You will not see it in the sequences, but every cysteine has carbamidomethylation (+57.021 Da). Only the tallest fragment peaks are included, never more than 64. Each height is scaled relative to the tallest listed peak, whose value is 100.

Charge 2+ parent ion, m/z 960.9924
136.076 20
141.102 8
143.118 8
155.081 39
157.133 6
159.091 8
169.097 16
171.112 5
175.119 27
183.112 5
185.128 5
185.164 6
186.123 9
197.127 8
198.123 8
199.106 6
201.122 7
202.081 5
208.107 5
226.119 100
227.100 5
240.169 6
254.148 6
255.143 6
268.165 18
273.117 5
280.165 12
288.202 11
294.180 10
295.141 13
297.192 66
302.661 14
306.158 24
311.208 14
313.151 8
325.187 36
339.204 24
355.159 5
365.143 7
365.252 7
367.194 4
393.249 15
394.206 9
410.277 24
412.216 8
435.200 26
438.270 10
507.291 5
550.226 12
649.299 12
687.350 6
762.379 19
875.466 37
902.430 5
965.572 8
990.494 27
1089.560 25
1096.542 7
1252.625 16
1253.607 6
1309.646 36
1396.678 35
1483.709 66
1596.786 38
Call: GPAVLSSGYVDILVDEMR
Estimated confidence: 99%
Modified residues: none | Error: +2.1 ppm | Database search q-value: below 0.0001 | Taxon: Echinococcus multilocularis | Order not shown by the fragments: G1-P2
Identified fragments:
136.076: imm(Y)
141.102: PA-CO internal
143.118: AV-CO internal
155.081: b2
169.097: PA internal
171.112: AV internal
175.119: y1
183.112: LS-H2O internal
198.123: a3
201.122: LS internal
208.107: b3-H2O
226.119: b3
268.165: PAV internal
297.192: a4
306.158: y2
325.187: b4
410.277: a5
435.200: y3
438.270: b5
507.291: b6-H2O
550.226: y4
649.299: y5
762.379: y6
875.466: y7
990.494: y8
1089.560: y9
1252.625: y10
1309.646: y11
1396.678: y12
1483.709: y13
1596.786: y14

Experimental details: The biological material was derived from Echinococcus multilocularis. Sample details: material: metacestode vesicle tissue; method: nanoLC C18, Q Exactive, data-dependent label-free. Digestion: trypsin. The peptide ions were fragmented by HCD.